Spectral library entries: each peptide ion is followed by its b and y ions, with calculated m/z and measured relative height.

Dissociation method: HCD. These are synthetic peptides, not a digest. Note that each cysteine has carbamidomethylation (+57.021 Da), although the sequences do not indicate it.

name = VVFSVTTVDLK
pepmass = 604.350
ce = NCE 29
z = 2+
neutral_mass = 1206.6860
    Peak m/z    Rel. Int.        label
     147.113            2           y1
     199.144           50           b2
     260.197            8           y2
     346.213            5           b3
     375.224            7           y3
     388.232            1        y7 2+
     433.245            4           b4
     474.292            4           y4
     505.282            6        y9 2+
     575.340            9           y5
     676.388           36           y6
     775.456           22           y7
     862.488           42           y8
    1009.556          100           y9
    1108.625            5          y10
END

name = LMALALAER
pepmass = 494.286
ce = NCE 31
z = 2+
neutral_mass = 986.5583
    Peak m/z    Rel. Int.        label
     175.119            8           y1
     245.132           29           b2
     304.162            2           y2
     316.169           20           b3
     375.199            8           y3
     429.253            1           b4
     488.283           17           y4
     500.290            1           b5
     559.320           40           y5
     672.404           29           y6
     743.441          100           y7
     874.482           17           y8
END

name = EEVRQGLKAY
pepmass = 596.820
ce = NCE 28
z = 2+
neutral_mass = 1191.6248
    Peak m/z    Rel. Int.        label
     182.081           12           y1
     253.118           15           y2
     259.092            5           b2
     381.213           14           y3
     467.777           14        y8 2+
     470.764           11        b8 2+
     494.297            1           y4
     506.283          100        b9 2+
     514.262            4           b4
     532.298            5        y9 2+
     551.319            1           y5
     642.321            2           b5
     699.342            5           b6
     812.426           50           b7
     835.478            3           y7
     934.547            3           y8
     940.521           23           b8
    1011.558            3           b9
END

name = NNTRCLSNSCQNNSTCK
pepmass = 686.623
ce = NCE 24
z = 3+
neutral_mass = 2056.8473
    Peak m/z    Rel. Int.        label
     147.113           21           y1
     229.093           26           b2
     307.143           39           y2
     323.640            7        b5 2+
     330.141            8           b3
     362.158            8        y6 2+
     380.182           11        b6 2+
     408.191           28           y3
     423.698           17        b7 2+
     426.187           21        y7 2+
     480.719           22        b8 2+
     486.242           11           b4
     495.223           52           y4
     506.203           55        y8 2+
     524.235           65        b9 2+
     549.719           67        y9 2+
     604.251           17       b10 2+
     606.740           30       y10 2+
     609.266           46           y5
     646.273            8           b5
     650.256           25       y11 2+
     668.280           22       b11 2+
     723.309          100           y6
     725.302           22       b12 2+
     759.357           63           b6
     782.323           21       b13 2+
     825.839           13       b14 2+
     846.389           52           b7
     851.368           98           y7
     864.864           18       y14 2+
     915.388           64       y15 2+
     956.378            7       b16 2+
     960.432           63           b8
     972.409            9       y16 2+
    1011.398           67           y8
    1047.464           32           b9
    1098.430           52           y9
    1207.494           10          b10
    1212.473           21          y10
    1299.505           10          y11
END

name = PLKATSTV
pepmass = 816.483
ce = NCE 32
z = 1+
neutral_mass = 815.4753
    Peak m/z    Rel. Int.        label
     211.144           37           b2
     339.239           74           b3
     410.276          100           b4
     511.324           46           b5
     598.356           37           b6
     606.346           70           y6
     699.404           52           b7
     719.430           13           y7
END

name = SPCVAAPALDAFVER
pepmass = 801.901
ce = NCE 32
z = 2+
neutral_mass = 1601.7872
    Peak m/z    Rel. Int.        label
     175.119            6           y1
     185.092            5           b2
     304.162            1           y2
     345.123           17           b3
     403.230            1           y3
     444.191           11           b4
     509.272            2        y9 2+
     515.228           11           b5
     550.298            1           y4
     586.265            6           b6
     621.336           19           y5
     736.362            5           y6
     849.446            3           y7
     920.484            5           y8
    1017.536          100           y9
    1088.573           37          y10
    1159.611           57          y11
    1258.679           15          y12
    1418.710            9          y13
END

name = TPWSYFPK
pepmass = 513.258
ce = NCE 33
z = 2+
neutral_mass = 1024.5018
    Peak m/z    Rel. Int.        label
     147.113           14           y1
     199.108           17           b2
     244.166           98           y2
     385.187            5           b3
     391.234           22           y3
     414.208            2        y6 2+
     462.734          100        y7 2+
     472.219            3           b4
     554.297           11           y4
     635.282            5           b5
     641.329           67           y5
     782.351            3           b6
     827.409           92           y6
     924.461           13           y7
END

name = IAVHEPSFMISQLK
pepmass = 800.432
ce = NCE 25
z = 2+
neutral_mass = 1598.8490
    Peak m/z    Rel. Int.        label
     147.113            5           y1
     185.128            6           b2
     260.197            6           y2
     388.255            3           y3
     421.256           19           b4
     475.287            8           y4
     506.750            3        b9 2+
     550.298           54           b5
     563.292            6       b10 2+
     658.837           75       y11 2+
     708.371           29       y12 2+
     727.379            3       b13 2+
     743.890            8       y13 2+
     953.512            3           y8
    1012.492            7           b9
    1050.565          100           y9
    1125.576            8          b10
    1179.608           35          y10
    1316.667           10          y11
END

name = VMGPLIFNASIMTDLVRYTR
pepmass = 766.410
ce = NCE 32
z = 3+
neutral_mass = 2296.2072
    Peak m/z    Rel. Int.        label
     175.119            5           y1
     231.116            7           b2
     288.138            3           b3
     404.245            6        y6 2+
     498.274            3           b5
     512.283            4        y8 2+
     577.803            3        y9 2+
     611.359            2           b6
     634.345            2       y10 2+
     677.861           10       y11 2+
     713.380           14       y12 2+
     770.401           32       y13 2+
     807.484            8           y6
     843.935          100       y14 2+
     900.477           52       y15 2+
     957.019           12       y16 2+
    1005.546           12       y17 2+
    1034.056           50       y18 2+
    1099.577            5       y19 2+
END

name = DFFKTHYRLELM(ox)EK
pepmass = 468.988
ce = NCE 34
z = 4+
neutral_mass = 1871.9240
    Peak m/z    Rel. Int.        label
     147.113           61           y1
     263.103           28           b2
     412.213            9        y9 3+
     423.191            7           y3
     445.896            9       y10 3+
     446.559            6       b10 3+
     467.755            6        y7 2+
     484.254            3       b11 3+
     488.594           33       y11 3+
     536.275            6           y4
     537.617          100       y12 3+
     549.287           30        y8 2+
     586.640           15       y13 3+
     617.816           29        y9 2+
     665.317            2           y5
     668.340           89       y10 2+
     669.336           33       b10 2+
     725.878            5       b11 2+
     732.387           22       y11 2+
     778.401            2           y6
     805.922            4       y12 2+
    1097.566            1           y8
END